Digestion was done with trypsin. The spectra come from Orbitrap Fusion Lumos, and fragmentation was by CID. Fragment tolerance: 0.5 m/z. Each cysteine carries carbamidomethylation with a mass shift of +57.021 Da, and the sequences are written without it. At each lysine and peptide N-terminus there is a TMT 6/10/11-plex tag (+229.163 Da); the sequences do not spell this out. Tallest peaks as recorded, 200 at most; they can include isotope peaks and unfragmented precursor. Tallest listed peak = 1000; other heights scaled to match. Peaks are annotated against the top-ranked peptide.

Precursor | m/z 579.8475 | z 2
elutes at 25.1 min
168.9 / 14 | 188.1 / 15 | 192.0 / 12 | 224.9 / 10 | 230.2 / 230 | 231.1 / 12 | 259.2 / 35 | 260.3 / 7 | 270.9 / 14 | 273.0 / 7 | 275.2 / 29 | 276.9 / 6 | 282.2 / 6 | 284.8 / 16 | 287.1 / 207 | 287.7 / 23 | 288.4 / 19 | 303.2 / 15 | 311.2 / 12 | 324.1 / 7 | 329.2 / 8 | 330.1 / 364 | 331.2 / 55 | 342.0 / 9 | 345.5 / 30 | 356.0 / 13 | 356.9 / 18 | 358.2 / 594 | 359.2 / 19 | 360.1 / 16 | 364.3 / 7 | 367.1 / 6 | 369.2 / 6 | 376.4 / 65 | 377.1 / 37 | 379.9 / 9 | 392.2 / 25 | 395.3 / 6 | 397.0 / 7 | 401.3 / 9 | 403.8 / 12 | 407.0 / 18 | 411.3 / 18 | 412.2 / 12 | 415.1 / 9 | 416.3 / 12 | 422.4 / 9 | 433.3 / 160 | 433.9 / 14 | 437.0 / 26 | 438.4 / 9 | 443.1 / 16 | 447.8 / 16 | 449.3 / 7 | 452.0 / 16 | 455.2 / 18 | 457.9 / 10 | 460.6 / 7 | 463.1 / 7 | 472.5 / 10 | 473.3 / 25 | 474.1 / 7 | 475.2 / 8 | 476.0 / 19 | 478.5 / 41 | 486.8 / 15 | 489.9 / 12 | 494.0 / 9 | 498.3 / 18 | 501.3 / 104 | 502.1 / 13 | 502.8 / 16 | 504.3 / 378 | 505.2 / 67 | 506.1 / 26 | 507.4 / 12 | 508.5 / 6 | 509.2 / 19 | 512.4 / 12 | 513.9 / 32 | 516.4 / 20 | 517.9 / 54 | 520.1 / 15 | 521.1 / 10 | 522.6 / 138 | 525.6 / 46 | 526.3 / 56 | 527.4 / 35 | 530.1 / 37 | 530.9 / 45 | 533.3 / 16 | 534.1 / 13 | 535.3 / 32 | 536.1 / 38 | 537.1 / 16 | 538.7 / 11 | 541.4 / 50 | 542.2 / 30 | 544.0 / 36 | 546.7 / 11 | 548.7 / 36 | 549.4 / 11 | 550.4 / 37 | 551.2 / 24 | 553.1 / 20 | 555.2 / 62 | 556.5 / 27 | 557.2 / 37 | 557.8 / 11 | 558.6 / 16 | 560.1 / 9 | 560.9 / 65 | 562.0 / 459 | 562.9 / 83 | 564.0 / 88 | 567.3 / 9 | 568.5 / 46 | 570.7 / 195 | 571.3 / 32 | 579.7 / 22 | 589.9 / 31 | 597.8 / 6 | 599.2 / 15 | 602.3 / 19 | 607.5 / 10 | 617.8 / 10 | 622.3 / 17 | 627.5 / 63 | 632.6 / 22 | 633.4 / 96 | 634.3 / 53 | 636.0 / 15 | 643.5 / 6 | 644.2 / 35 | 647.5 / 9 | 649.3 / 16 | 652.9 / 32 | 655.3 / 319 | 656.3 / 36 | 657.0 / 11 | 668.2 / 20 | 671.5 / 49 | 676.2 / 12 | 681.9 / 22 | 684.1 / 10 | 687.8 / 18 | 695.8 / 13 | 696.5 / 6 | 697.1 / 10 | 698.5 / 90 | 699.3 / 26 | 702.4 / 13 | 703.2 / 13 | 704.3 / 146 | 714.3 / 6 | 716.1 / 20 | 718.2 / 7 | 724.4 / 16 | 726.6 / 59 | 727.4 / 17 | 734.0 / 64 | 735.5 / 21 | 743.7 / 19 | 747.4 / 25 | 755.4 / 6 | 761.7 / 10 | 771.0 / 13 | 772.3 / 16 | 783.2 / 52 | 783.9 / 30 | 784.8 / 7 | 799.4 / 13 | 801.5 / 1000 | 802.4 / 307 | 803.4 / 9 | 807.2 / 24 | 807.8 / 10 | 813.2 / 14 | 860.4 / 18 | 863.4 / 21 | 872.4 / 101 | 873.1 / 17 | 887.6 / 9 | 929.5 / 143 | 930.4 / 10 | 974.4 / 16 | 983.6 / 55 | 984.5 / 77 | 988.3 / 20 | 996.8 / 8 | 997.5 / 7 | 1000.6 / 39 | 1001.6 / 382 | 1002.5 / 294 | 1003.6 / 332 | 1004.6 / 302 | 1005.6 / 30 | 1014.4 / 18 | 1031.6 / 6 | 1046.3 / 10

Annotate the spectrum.
433.3 (y2+); 504.3 (y3+); 633.4 (y4+); 704.3 (y5+); 801.5 (y6+); 872.4 (y7+); 287.1 (b1+); 358.2 (b2+); 526.3 (b4+); 655.3 (b5+); 259.2 (a1+); 330.1 (a2+); 570.7 (parent-H2O++); 359.2 (b2+ isotope); 505.2 (y3+ isotope); 634.3 (y4+ isotope); 656.3 (b5+ isotope); 802.4 (y6+ isotope)

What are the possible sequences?
GAPAEAGK (prob. 0.99)

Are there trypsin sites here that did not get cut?
Zero missed sites.

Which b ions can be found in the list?
b1, b2, b4 and b5.

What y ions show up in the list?
y2, y3, y4, y5, y6 and y7.

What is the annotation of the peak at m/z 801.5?
The peak at m/z 801.5 is the ion y6+, which here means the last 6 residues (PAEAGK), charge 1+.